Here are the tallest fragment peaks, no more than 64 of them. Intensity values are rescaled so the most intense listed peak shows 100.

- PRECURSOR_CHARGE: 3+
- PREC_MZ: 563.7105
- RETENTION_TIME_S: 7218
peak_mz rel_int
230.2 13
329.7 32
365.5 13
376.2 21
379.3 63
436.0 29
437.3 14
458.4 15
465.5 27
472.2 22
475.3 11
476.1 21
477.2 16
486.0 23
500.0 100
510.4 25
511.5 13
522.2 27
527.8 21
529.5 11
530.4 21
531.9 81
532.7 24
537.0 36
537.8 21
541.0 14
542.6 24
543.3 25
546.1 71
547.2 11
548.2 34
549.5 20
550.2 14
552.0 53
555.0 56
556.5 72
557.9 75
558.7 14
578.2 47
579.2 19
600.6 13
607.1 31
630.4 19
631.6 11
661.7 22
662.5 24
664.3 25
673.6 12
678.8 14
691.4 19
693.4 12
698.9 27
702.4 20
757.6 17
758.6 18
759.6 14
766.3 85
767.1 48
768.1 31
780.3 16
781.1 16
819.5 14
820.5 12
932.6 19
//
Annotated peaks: 376.2: y1; 578.2: y3; 691.4: y4; 819.5: y5; 932.6: y6; 552.0: y8++; 329.7: b2++; 757.6: b3; 379.3: b3++; 436.0: b4++; 500.0: b5++; 556.5: b6++; 607.1: b7++; 630.4: a2; 557.9: precursor-H2O+++; 579.2: y3 isotope
Rank 1: (+229.16)-K(+229.16)AVIQLTTK(+229.16) - high, 99%
Calculated mass: 1688.1169 Da
Precursor error: -4.3 ppm
Bond coverage: 8 of 8
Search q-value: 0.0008
Observed mass: 1688.110 Da
Order taken from the database: none

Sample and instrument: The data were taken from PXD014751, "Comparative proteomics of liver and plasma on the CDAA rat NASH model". The sample was taken from Rattus norvegicus. Experimental condition: strain: Han Wistar (RjHan:WI); time: 12 weeks on diet; diet: CDAA and CSAA animals mixed in one TMT plex. The proteins had been digested by trypsin. The instrument was Orbitrap Fusion Lumos, and the fragmentation method was CID. MS2 resolution: low (0.5 m/z tolerance).